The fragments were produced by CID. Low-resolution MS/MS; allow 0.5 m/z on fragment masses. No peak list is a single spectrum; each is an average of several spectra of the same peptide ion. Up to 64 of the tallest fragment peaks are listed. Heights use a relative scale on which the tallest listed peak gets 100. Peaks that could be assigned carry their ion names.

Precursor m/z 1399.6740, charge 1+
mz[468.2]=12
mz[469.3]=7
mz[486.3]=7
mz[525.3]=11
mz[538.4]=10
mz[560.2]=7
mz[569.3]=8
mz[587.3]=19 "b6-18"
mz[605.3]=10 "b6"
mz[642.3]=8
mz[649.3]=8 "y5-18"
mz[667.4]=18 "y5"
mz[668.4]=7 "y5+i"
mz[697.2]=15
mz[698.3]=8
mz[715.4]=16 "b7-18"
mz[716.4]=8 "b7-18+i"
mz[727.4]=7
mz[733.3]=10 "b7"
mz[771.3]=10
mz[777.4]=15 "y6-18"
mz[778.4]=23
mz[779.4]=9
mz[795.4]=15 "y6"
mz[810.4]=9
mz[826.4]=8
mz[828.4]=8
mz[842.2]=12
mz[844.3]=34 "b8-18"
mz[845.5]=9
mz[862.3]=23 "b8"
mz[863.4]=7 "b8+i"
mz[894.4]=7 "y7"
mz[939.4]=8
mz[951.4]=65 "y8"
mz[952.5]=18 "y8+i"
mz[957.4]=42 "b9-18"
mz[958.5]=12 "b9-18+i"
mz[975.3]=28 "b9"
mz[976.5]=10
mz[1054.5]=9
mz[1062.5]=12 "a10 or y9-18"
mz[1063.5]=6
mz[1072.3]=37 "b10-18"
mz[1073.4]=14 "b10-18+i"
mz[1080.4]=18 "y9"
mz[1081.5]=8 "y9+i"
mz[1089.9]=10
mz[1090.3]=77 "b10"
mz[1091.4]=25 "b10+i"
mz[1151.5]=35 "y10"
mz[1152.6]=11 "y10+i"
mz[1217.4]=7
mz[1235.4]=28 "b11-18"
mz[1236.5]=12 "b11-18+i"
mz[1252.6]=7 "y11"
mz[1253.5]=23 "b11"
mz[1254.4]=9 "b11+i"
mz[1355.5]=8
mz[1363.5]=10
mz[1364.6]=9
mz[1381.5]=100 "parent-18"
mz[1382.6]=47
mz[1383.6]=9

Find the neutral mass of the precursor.
Multiplying (m/z − 1.00728) by 1 gives a neutral mass of 1398.667 Da.

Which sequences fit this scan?
FTAEGVQEIDYK - firm

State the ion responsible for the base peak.
Ion: parent-18. m/z: 1381.5. Corresponds to the whole peptide after loss of water.